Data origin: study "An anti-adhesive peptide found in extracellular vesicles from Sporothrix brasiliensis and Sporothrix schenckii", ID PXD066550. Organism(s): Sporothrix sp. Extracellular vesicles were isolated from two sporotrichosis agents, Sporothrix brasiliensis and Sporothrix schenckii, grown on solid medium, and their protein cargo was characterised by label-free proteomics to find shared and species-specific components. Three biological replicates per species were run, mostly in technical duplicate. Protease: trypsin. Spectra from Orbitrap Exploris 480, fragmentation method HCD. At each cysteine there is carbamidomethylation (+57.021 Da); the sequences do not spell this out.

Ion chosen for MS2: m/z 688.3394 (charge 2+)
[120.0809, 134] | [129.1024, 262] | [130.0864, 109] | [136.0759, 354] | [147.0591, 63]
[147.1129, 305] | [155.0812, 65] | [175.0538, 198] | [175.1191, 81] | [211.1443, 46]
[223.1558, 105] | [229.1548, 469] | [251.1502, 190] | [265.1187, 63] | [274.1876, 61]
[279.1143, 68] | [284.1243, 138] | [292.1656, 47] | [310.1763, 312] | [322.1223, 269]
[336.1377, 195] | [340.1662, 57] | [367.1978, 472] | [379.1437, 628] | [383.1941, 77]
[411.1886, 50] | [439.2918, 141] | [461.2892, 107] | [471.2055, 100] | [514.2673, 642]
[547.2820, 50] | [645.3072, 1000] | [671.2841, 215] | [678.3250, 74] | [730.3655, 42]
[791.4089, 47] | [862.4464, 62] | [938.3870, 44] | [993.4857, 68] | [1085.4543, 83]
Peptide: PGEVMAIMGASGAGK
Certainty: 0.90
Chemical formula: C57H98N16O19S2
Error: +0.5 ppm
Explained intensity: 17%
Backbone bonds with an ion: 8 of 14
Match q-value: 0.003
Peaks accounted for:
- y1, 147.1129
- y7, 547.2820
- y8, 678.3250
- y9, 791.4089
- y10, 862.4464
- y11, 993.4857
- b2, 155.0812
- b3, 284.1243
- b4, 383.1941
- y1-18, 129.1024
- y1-17, 130.0864